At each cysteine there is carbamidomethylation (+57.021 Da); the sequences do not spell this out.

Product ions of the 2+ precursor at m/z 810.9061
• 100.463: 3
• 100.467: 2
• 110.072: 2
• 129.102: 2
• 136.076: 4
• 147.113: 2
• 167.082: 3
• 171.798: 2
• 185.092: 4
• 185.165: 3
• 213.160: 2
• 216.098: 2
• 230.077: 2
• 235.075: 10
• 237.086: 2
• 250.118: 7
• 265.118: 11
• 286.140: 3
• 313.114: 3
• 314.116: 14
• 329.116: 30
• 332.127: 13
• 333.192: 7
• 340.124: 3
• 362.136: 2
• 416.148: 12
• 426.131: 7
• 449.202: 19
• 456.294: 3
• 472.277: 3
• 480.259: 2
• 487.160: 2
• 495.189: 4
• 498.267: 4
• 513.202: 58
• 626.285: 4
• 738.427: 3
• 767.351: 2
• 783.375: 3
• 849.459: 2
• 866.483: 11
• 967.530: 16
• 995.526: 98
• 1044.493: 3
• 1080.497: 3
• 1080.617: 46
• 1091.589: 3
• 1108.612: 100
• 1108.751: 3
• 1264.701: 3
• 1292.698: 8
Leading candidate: VLSRPNAQELPSM[Oxidation]Y
Match confidence: 0.99
Other candidates: -
Modifications: oxidation on M13
Error: -0.1 ppm
Explained intensity: 87%
Cleavages seen: 8 of 13
From protein: Prohibitin-2 (Phb2, O35129)
Peptide ends: one end was not made by the enzyme
Order not shown by the fragments: V1-L2, S3-R4, P5-A7, M13-Y14
Matched peaks: y2 (329.116) | y3 (416.148) | y4 (513.202) | y5 (626.285) | b2 (213.160) | b4 (456.294) | b7 (738.427) | b8 (866.483) | b9 (995.526) | b9^2 (498.267) | b10 (1108.612) | b12 (1292.698) | y2-64 (265.118) | y4-64 (449.202) | y4-18 (495.189) | b8-17 (849.459) | b10-17 (1091.589) | a2 (185.165) | a9 (967.530) | a10 (1080.617) | a12 (1264.701) | internal-PS-18 (167.082) | internal-PS (185.092) | internal-SM[Oxidation] (235.075) | internal-PSM[Oxidation]-18 (314.116) | internal-PSM[Oxidation] (332.127) | imm Y (136.076)

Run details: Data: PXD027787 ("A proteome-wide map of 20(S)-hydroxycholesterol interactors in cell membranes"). The biological source of the sample is Mus musculus. The enzyme used for digestion was trypsin. Frag. method: HCD.